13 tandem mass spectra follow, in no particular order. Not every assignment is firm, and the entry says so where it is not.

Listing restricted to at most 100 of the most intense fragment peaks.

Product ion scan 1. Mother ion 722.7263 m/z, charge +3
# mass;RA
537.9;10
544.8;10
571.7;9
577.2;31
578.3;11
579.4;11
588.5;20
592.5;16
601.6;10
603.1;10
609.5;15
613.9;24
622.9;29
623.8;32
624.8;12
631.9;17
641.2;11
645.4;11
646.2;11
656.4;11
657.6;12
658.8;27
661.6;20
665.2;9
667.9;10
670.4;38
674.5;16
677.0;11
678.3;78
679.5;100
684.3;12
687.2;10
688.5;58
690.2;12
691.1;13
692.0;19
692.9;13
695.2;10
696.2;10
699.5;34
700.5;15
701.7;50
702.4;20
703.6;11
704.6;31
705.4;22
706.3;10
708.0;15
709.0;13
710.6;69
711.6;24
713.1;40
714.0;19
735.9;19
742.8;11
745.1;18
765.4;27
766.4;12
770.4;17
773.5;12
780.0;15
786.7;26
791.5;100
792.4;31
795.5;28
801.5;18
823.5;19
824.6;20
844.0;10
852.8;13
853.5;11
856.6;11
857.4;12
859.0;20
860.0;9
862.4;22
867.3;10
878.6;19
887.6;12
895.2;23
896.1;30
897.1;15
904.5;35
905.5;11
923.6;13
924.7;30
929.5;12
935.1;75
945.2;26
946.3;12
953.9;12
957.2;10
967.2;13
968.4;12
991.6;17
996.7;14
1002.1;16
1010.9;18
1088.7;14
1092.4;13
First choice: SSPPVHGSLLVTSILTDSDLK
Assignment confidence: 99%
Also possible: none close
Modified residues: none; Monoisotopic mass: 2165.1580 Da; Precursor error: -0.4 ppm
Explained peaks: 577.2 y5, 578.3 y5 isotope, 588.5 b12^2+, 631.9 b13^2+, 678.3 y6, 688.5 b14^2+, 745.1 b15^2+, 791.5 y7, 792.4 y7 isotope, 795.5 b16^2+, 862.4 b9, 904.5 y8, 905.5 y8 isotope, 991.6 y9, 996.7 y19^2+

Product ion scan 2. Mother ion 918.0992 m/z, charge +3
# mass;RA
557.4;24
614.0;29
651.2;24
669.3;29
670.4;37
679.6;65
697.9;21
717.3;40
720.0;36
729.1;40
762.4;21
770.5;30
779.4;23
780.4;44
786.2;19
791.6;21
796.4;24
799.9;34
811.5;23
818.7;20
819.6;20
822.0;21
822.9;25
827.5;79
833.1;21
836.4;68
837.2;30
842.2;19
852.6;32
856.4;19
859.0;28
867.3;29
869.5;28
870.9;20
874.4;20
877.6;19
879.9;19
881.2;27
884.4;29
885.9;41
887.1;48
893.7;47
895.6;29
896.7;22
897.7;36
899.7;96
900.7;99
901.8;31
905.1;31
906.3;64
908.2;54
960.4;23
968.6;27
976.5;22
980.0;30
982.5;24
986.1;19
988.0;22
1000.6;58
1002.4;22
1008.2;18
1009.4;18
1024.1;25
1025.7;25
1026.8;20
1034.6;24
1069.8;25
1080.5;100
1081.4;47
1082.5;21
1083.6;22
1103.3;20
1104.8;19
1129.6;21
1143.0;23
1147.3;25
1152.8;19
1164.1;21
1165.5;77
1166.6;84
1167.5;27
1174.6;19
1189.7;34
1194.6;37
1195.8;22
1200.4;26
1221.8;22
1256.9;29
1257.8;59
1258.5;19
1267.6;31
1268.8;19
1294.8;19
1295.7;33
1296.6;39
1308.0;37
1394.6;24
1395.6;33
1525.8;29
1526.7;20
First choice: HTDAYLDC(cam)HLMVTNPSDYVTSLAK selected as M+1
Assignment confidence: 99%
Also possible: none close
Modified residues: carbamidomethylation on C8; Monoisotopic mass: 2750.2680 Da
Explained peaks: 557.4 b9^2+, 614.0 b10^2+, 679.6 b11^2+, 697.9 y13^2+, 729.1 b12^2+, 779.4 b13^2+, 836.4 b14^2+, 968.6 y17^2+, 976.5 b8, 986.1 b17^2+, 1080.5 y10, 1081.4 y10 isotope, 1164.1 y20^2+, 1194.6 y11, 1195.8 y11 isotope, 1267.6 b22^2+, 1295.7 y12, 1308.0 y23^2+, 1394.6 y13, 1525.8 y14, 1526.7 y14 isotope

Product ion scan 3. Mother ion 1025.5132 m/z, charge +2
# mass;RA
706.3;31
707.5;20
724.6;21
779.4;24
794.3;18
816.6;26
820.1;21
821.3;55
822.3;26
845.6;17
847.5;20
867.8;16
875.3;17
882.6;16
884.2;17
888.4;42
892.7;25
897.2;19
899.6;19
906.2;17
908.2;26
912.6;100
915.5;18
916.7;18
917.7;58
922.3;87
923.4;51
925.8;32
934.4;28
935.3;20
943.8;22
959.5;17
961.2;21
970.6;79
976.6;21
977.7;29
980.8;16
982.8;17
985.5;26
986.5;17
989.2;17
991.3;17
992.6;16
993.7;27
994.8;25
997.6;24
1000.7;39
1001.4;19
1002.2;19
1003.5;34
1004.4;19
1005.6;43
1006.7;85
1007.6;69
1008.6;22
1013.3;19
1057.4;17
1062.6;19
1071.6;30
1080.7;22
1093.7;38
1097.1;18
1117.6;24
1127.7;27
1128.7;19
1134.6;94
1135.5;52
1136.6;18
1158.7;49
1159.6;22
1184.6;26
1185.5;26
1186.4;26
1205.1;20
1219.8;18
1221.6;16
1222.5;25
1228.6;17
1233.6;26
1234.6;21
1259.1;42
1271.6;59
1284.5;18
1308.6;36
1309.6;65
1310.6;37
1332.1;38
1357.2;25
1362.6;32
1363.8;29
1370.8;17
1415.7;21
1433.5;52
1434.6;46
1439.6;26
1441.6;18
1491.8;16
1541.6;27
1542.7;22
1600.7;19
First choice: AYGPNLAEVIVTGSDQATDK selected as M+1
Assignment confidence: 85%
Also possible: none close
Modified residues: none; Monoisotopic mass: 2048.0062 Da; Source protein: 2-carboxy-D-arabinitol-1-phosphatase (KP509_26G038700, A0A8T2RLU1); Organism: Ceratopteris richardii
Explained peaks: 821.3 y8, 822.3 y8 isotope, 915.5 b9, 922.3 y9, 923.4 y9 isotope, 1134.6 y11, 1135.5 y11 isotope, 1228.6 b12, 1233.6 y12, 1234.6 y12 isotope, 1362.6 y13, 1363.8 y13 isotope, 1433.5 y14, 1434.6 y14 isotope

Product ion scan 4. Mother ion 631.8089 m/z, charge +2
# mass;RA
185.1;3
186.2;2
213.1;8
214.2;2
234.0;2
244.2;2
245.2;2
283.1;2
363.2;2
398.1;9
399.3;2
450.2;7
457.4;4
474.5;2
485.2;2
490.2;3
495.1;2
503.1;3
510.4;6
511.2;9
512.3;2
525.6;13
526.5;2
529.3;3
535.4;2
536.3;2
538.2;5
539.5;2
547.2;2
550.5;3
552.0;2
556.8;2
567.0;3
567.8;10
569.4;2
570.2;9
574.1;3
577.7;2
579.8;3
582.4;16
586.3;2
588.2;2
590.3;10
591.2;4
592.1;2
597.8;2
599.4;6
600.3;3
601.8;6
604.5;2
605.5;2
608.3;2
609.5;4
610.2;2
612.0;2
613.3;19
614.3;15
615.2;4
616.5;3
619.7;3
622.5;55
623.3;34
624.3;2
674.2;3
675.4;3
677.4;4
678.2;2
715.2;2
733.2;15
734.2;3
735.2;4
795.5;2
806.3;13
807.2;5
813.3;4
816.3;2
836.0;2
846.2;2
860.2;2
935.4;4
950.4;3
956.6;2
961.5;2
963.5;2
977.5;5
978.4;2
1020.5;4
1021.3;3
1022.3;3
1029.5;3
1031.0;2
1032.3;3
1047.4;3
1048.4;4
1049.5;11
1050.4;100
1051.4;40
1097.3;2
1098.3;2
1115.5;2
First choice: VIN(deam)EENISESK
Assignment confidence: 99%
Also possible: none close
Modified residues: deamidation on N3; Monoisotopic mass: 1261.6038 Da; Precursor error: -0.4 ppm
Explained peaks: 185.1 a2, 213.1 b2, 234.0 y2, 363.2 y3, 450.2 y4, 525.6 y9^2+, 582.4 y10^2+, 622.5 prec-H2O^2+, 677.4 y6, 678.2 y6 isotope, 806.3 y7, 807.2 y7 isotope, 813.3 b7, 935.4 y8, 1029.5 b9, 1032.3 y9-H2O, 1050.4 y9, 1051.4 y9 isotope

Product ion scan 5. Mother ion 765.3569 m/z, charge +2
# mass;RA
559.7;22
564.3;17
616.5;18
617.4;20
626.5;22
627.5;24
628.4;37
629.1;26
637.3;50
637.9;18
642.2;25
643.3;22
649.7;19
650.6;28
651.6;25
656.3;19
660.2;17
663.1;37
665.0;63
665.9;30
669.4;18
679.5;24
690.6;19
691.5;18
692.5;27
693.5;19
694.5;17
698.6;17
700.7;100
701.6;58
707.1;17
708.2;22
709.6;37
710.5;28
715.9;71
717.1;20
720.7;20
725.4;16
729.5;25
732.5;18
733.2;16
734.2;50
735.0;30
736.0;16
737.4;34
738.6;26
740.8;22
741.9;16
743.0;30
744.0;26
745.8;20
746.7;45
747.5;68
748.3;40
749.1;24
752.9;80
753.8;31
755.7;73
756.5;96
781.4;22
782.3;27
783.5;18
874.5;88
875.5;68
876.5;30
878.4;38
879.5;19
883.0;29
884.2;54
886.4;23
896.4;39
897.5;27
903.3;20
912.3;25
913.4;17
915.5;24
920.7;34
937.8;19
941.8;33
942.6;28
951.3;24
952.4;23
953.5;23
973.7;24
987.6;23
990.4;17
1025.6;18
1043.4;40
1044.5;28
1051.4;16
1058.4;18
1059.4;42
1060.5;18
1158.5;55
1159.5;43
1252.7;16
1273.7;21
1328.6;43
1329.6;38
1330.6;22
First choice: TVGLDFDGM(ox)LADMK selected as M+1
Assignment confidence: 65%
Also possible: none close
Explained peaks: 665.0 y12^2+, 755.7 prec-H2O^2+, 781.4 y7, 896.4 y8, 897.5 y8 isotope, 1043.4 y9, 1044.5 y9 isotope, 1158.5 y10, 1159.5 y10 isotope, 1328.6 y12, 1329.6 y12 isotope

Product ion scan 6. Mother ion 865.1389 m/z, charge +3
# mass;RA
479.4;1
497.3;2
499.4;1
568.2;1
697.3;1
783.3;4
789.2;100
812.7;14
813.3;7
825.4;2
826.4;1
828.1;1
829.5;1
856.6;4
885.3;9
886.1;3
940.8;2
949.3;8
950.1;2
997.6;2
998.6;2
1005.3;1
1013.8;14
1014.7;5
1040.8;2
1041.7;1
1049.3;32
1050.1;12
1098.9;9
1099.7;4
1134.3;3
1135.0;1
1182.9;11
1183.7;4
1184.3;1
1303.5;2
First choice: SAAPAVAEQGGFQVLAVPTKPIEGQK
Assignment confidence: 90%
Also possible: none close
Modified residues: none; Monoisotopic mass: 2592.3912 Da; Precursor error: +1.4 ppm; Source protein: phosphoglucomutase (alpha-D-glucose-1,6-bisphosphate-dependent) (KP509_23G070000, A0A8T2S3I0); Organism: Ceratopteris richardii
Explained peaks: 497.3 b6, 789.2 y23^3+, 812.7 y24^3+, 856.6 y16^2+, 885.3 y17^2+, 949.3 y18^2+, 997.6 y9, 1013.8 y19^2+, 1049.3 y20^2+, 1098.9 y21^2+, 1134.3 y22^2+, 1182.9 y23^2+

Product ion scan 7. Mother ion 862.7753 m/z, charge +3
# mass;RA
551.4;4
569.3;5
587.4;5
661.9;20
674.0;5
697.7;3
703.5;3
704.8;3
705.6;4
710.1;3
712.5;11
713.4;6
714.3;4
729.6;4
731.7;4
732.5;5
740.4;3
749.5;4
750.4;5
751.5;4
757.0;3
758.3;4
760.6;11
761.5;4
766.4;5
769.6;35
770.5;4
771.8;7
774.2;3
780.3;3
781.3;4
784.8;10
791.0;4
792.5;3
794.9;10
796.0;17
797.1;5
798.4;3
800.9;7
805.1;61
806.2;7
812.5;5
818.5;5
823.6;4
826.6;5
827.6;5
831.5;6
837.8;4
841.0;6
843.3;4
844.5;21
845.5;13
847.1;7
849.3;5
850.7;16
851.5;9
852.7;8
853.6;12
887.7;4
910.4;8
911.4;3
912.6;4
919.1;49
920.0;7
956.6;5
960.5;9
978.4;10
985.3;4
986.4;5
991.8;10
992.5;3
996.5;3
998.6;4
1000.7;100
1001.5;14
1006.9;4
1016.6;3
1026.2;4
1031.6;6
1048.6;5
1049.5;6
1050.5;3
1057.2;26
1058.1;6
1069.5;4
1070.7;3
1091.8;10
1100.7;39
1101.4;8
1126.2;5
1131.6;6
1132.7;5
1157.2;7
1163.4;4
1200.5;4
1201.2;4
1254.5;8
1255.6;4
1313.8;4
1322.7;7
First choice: VSSLSLYDIANTPGVAADVSHVNTR
Assignment confidence: 99%
Also possible: none close
Modified residues: none; Monoisotopic mass: 2585.3085 Da; Precursor error: -1.7 ppm; Source protein: Malate dehydrogenase (KP509_16G039200, A0A8T2SYX5); Organism: Ceratopteris richardii
Explained peaks: 587.4 b6, 661.9 y13^2+, 712.5 y14^2+, 760.6 y15-H2O^2+, 769.6 y15^2+, 794.9 b16^2+, 796.0 y16-H2O^2+, 805.1 y16^2+, 812.5 y7, 919.1 y18^2+, 960.5 b9-H2O, 978.4 b9, 998.6 y9, 1000.7 y19^2+, 1057.2 y20^2+, 1069.5 y10, 1100.7 y21^2+, 1322.7 y13

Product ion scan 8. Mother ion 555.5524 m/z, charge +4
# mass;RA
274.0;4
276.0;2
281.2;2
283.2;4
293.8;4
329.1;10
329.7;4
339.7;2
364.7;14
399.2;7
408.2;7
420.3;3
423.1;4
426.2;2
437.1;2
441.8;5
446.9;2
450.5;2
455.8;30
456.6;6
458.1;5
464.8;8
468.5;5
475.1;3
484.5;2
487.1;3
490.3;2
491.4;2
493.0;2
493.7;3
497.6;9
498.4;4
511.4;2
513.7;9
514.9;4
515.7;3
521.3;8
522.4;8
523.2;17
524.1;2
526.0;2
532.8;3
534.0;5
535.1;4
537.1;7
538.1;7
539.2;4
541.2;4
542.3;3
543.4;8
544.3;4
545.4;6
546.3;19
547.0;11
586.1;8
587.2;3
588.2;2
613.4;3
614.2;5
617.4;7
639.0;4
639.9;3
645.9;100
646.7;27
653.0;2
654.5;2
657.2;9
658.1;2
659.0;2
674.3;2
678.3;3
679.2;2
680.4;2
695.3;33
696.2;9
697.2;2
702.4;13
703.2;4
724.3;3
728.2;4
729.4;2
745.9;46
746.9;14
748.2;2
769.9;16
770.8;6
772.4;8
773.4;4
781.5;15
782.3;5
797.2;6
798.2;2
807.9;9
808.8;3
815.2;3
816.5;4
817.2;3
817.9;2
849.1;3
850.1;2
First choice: RTAEQAASLGIPLSVLDDHPK selected as M+1
Assignment confidence: 99%
Also possible: none close
Modified residues: none; Monoisotopic mass: 2217.1753 Da
Explained peaks: 329.1 b3, 364.7 b7^2+, 455.8 y8^2+ or b9-H2O^2+, 458.1 b4, 497.6 y14^3+, 521.3 y15^3+, 586.1 b5, 587.2 b5 isotope, 645.9 y12^2+, 657.2 b6, 658.1 b6 isotope, 702.4 y13^2+, 724.3 y6, 728.2 b7, 745.9 y14^2+, 772.4 y15-H2O^2+, 781.5 y15^2+, 807.9 y16-H2O^2+

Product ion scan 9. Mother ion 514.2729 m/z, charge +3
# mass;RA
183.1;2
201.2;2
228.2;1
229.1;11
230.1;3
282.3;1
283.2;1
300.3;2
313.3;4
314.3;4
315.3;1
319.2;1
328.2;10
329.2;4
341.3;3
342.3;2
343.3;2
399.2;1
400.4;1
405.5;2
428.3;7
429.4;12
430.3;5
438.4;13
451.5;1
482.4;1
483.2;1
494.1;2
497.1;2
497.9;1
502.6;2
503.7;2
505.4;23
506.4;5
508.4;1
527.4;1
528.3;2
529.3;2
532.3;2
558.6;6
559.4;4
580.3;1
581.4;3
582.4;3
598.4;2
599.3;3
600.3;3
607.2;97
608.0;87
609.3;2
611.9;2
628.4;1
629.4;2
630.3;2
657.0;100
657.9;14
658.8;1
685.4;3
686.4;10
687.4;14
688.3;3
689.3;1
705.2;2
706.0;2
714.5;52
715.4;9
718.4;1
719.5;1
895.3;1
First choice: IDVPEEGRLPDATK selected as M+1
Assignment confidence: 99%
Also possible: none close
Modified residues: none; Monoisotopic mass: 1538.7940 Da; Source protein: L-ascorbate peroxidase (KP509_19G017000, A0A8T2SJ31); Organism: Ceratopteris richardii
Explained peaks: 201.2 a2, 229.1 b2, 328.2 b3, 429.4 y8^2+, 494.1 y9^2+, 505.4 b9^2+, 607.2 y11^2+

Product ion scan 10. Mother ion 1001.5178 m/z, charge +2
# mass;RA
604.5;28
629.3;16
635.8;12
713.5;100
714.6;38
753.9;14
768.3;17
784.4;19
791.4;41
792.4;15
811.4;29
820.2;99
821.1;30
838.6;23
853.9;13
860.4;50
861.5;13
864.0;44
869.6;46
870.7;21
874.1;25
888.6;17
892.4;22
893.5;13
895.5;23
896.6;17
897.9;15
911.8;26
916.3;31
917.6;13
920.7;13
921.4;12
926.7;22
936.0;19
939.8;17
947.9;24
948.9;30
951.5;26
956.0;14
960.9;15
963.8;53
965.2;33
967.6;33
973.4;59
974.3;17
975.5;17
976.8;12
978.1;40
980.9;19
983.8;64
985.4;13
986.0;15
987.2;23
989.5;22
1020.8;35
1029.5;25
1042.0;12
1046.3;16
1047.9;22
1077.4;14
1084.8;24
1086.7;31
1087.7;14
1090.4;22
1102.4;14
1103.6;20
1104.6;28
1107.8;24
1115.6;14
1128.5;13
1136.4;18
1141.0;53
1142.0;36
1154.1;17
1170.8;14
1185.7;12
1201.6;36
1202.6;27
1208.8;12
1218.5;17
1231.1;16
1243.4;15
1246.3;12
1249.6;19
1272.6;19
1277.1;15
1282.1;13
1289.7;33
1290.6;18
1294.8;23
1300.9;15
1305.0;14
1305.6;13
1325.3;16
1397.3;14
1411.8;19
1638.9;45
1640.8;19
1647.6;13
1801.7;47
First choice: LMDDLNVDILFPADAIAR
Assignment confidence: 80%
Also possible: none close
Explained peaks: 713.5 y7, 714.6 y7 isotope, 784.4 b7-NH3, 860.4 y8, 861.5 y8 isotope, 916.3 b8, 973.4 y9, 974.3 y9 isotope, 1029.5 b9, 1086.7 y10, 1087.7 y10 isotope, 1201.6 y11, 1202.6 y11 isotope, 1272.6 b11-NH3, 1289.7 b11, 1290.6 b11 isotope

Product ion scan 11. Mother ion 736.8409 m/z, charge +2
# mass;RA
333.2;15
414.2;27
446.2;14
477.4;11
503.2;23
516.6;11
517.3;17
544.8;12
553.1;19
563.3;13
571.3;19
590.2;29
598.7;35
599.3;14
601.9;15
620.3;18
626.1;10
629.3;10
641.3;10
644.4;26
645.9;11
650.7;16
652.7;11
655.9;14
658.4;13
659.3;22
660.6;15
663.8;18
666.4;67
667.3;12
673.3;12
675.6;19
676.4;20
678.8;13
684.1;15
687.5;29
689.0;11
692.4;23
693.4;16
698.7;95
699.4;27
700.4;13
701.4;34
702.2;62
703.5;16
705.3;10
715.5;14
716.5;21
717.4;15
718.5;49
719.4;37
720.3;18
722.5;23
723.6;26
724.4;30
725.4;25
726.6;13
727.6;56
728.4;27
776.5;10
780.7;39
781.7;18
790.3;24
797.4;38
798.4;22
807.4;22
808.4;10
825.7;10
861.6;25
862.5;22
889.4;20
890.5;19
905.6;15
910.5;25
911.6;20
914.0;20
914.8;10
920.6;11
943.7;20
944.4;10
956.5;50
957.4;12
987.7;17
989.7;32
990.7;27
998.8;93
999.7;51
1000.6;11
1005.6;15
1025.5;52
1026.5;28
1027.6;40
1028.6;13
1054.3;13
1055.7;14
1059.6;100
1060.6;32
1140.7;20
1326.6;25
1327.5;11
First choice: ANN(deam)FDLMYEQVK
Assignment confidence: 70%
Also possible: AN(deam)NFDLMYEQVK 25%
Positional isomers that this scan does not fully resolve.
Source protein: Phosphoribulokinase (KP509_27G016700, A0A8T2RE54); Organism: Ceratopteris richardii
Explained peaks under the best match: 503.2 y4, 563.3 b5, 644.4 y10^2+, 658.4 b6-H2O, 659.3 b6-NH3, 666.4 y5, 667.3 y5 isotope, 676.4 b6, 701.4 y11^2+, 727.6 prec-H2O^2+, 790.3 b7-NH3, 797.4 y6, 798.4 y6 isotope, 807.4 b7, 808.4 b7 isotope, 910.5 y7, 1025.5 y8, 1026.5 y8 isotope, 1326.6 b11, 1327.5 b11 isotope

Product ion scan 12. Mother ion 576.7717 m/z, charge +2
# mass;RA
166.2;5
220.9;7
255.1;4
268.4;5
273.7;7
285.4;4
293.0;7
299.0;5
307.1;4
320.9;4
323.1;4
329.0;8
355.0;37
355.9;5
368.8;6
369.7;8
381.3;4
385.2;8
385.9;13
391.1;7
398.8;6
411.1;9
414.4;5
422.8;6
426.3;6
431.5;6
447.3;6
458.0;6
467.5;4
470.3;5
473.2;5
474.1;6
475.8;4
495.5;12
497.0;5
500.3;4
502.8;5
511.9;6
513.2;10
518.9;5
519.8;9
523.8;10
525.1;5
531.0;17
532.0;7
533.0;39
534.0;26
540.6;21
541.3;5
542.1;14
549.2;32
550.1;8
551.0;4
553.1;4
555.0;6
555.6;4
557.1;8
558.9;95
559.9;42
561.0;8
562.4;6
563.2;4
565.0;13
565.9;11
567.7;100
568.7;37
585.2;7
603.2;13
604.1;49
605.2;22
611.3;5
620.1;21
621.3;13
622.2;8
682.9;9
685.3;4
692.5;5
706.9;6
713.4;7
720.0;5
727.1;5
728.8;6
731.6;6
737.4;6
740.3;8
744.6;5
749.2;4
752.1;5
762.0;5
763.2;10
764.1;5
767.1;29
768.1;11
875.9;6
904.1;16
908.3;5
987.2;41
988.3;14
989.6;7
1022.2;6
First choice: YNLGTAFGYF
Assignment confidence: 99%
Also possible: none close
Modified residues: none; Monoisotopic mass: 1151.5288 Da; Precursor error: +0.1 ppm; Source protein: lactoylglutathione lyase (KP509_31G063600, A0A8T2QYQ6); Organism: Ceratopteris richardii
Explained peaks: 329.0 y2, 385.9 y3, 391.1 b3, 531.0 b5-H2O, 533.0 y4, 549.2 b5, 550.1 b5 isotope, 567.7 prec-H2O^2+, 603.2 b6-NH3, 604.1 y5, 605.2 y5 isotope, 620.1 b6, 749.2 b7-H2O, 767.1 b7, 768.1 b7 isotope, 987.2 b9, 988.3 b9 isotope

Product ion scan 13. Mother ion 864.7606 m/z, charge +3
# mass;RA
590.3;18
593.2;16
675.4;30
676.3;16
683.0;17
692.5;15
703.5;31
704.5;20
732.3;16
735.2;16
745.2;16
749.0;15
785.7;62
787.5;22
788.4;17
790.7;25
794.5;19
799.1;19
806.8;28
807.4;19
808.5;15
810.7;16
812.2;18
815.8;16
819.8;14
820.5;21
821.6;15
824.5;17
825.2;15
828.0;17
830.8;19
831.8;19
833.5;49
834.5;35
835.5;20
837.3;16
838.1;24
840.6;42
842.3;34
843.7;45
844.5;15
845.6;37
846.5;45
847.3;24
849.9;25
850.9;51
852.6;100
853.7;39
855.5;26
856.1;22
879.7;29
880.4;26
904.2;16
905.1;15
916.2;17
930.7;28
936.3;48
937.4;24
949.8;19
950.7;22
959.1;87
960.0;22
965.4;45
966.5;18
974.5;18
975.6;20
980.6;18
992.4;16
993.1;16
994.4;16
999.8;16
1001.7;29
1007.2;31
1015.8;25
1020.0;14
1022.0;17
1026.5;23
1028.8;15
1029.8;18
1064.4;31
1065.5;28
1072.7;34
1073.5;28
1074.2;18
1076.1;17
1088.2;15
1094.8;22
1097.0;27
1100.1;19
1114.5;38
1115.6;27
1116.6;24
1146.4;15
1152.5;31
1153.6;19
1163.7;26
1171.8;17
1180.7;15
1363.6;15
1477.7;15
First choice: DALFDIGTPSPILVSEGANTM(ox)DVGR selected as M+1
Assignment confidence: 99%
Also possible: none close
Modified residues: oxidation on M21; Monoisotopic mass: 2590.2585 Da; Source protein: 2-hydroxyacyl-CoA lyase (KP509_25G075700, A0A8T2RUJ0); Organism: Ceratopteris richardii
Explained peaks: 593.2 y5, 675.4 b6, 676.3 b6 isotope, 683.0 y13^2+, 732.3 b7, 833.5 b8, 930.7 y18^2+ or b9, 936.3 y9, 937.4 y9 isotope, 959.1 y19^2+, 1015.8 y20^2+, 1114.5 b11, 1115.6 b11 isotope, 1152.5 y11, 1153.6 y11 isotope, 1180.7 b23^2+, 1477.7 y14

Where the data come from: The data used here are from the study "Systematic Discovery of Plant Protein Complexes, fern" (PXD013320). Sample from Ceratopteris richardii. Protease for the digest: trypsin. Instrument used: Orbitrap Fusion. Fragment masses are of low resolution, good to about 0.5 m/z.